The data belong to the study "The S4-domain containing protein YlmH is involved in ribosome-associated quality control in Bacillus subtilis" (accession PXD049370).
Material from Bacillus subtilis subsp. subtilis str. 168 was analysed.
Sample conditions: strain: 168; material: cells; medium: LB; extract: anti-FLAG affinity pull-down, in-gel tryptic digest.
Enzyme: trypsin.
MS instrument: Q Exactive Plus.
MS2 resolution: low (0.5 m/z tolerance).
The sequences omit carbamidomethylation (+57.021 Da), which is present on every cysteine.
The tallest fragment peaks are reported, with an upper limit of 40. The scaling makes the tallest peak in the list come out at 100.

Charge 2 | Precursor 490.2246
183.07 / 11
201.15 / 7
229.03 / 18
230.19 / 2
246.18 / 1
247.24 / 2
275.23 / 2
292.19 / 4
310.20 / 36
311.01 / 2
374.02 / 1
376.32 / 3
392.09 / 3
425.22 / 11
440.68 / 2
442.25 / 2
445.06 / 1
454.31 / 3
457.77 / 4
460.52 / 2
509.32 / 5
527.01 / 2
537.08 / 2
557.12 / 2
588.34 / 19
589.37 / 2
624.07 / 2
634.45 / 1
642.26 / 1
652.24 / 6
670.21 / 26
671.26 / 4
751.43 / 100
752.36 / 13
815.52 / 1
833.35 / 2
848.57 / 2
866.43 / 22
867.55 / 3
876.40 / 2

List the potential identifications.
LDYYDYK
Match probability: 99%
Not ruled out: nothing close

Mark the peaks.
201.15 a2
229.03 b2
292.19 y2-H2O
310.20 y2
376.32 y5^2+
392.09 b3
425.22 y3
588.34 y4
589.37 y4 13C
652.24 b5-H2O
670.21 b5
671.26 b5 13C
751.43 y5
752.36 y5 13C
866.43 y6
867.55 y6 13C

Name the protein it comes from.
Minor teichoic acid biosynthesis protein GgaB (ggaB, P46918), residues 829 to 835.

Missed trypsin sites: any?
It has none.

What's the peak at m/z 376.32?
The peak at m/z 376.32 is assigned to y5^2+, which represents the last 5 residues (YYDYK), charge 2+.